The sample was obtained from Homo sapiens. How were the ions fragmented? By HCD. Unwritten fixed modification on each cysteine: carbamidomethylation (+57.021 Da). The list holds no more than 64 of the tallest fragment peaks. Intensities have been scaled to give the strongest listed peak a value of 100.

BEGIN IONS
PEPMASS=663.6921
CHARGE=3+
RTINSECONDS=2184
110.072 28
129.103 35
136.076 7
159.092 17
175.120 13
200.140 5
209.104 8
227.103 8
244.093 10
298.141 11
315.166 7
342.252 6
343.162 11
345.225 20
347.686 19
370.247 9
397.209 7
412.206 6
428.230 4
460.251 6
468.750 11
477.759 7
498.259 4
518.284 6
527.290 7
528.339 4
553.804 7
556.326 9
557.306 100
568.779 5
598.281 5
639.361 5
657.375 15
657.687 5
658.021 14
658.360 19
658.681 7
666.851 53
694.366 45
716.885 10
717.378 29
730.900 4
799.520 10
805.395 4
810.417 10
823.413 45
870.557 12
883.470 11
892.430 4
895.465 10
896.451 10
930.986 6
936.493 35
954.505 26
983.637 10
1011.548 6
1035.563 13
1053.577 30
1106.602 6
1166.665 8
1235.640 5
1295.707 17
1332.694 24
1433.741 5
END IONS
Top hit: KAGLWTPEAVIEHPDAVR
Confidence in the match: almost certain, 99%
PTMs: none
Elemental formula: C90H141N25O26
Mass error: +3.3 ppm
Matched intensity: 83%
Bond coverage: 15 of 17
Protein's organism: Homo sapiens
Precursor neutral mass: 1988.054 Da
Residues the ladder does not order: G3-L4, A16-V17
Peak labels: 110.072 imm(H), 159.092 imm(W), 175.120 y1, 200.140 b2, 227.103 int PE, 298.141 int PEA, 342.252 a4, 345.225 y3, 347.686 y6++, 370.247 b4, 397.209 int PEAV, 412.206 y7++, 428.230 int AGLW, 460.251 y4, 468.750 y8++, 477.759 b9++, 518.284 y9++, 527.290 b10++, 553.804 y10++, 556.326 b5, 557.306 y5, 639.361 b6-H2O, 657.375 b6, 657.687 precursor-H2O+++, 658.021 precursor-NH3+++, 658.360 precursor-NH3+++ isotope, 666.851 y12++, 694.366 y6, 716.885 b13++, 717.378 y13++, 805.395 y7-H2O, 810.417 y14++, 823.413 y7, 883.470 b8, 895.465 y16++, 930.986 y17++, 936.493 y8, 954.505 b9, 1035.563 y9, 1053.577 b10, 1106.602 y10, 1166.665 b11, 1235.640 y11, 1295.707 b12, 1332.694 y12, 1433.741 y13